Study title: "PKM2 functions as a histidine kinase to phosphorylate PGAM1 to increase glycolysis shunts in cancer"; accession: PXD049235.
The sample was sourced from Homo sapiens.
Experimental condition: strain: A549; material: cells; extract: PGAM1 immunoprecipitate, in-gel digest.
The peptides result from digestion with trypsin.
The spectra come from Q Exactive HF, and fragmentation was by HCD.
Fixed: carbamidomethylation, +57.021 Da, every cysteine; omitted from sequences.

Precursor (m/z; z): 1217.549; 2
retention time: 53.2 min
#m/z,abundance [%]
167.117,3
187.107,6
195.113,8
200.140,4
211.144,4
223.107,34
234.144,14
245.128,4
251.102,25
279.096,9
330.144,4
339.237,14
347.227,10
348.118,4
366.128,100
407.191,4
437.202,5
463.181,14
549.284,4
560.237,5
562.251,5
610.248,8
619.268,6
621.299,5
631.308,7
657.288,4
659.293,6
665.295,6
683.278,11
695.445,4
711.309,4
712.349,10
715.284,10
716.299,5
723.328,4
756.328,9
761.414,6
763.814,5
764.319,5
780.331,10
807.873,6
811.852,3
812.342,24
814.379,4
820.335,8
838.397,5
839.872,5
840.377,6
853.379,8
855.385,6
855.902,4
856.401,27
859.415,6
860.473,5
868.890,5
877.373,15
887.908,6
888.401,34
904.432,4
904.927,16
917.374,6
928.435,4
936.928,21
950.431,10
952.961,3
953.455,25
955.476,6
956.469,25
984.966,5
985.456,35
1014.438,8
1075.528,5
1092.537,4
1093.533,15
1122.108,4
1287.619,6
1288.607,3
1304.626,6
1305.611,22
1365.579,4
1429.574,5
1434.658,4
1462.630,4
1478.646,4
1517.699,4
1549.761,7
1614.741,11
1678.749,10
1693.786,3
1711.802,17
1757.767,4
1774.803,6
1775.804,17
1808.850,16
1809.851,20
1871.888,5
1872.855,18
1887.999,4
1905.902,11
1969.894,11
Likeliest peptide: SYDVPPPPM[+15.9949]EPDHPFYSN[+0.9840]ISK (prob. 90%)
PTMs: oxidation on M9 and deamidation on N18; Formula: C111H156N24O36S; Explained intensity: 65%; Backbone bonds with an ion: 15 of 20; Neutral mass: 2433.083 Da
Matched peaks:
167.117 → int. PP-28
195.113 → int. PP
223.107 → a2
234.144 → y2
245.128 → int. PF
251.102 → b2
279.096 → int. YD
347.227 → y3
348.118 → b3-18
366.128 → b3
549.284 → y5
562.251 → b5
610.248 → int. PFYSN[+0.9840]
631.308 → a6
659.293 → b6
665.295 → int. PPPPM[+15.9949]E
712.349 → y6
807.873 → y14-64^2
839.872 → y14^2
840.377 → y14^2 isotope
856.401 → y15-64^2
859.415 → y7
888.401 → y15^2
904.927 → y16-64^2
936.928 → y16^2
953.455 → y17-64^2
956.469 → y8
985.456 → y17^2
1075.528 → y9-18
1093.533 → y9
1287.619 → y11-18
1305.611 → y11
1434.658 → y12
1478.646 → b13
1614.741 → y14-64
1678.749 → y14
1711.802 → y15-64
1757.767 → y15-18
1775.804 → y15
1808.850 → y16-64
1809.851 → y16-64 isotope
1872.855 → y16
1905.902 → y17-64
1969.894 → y17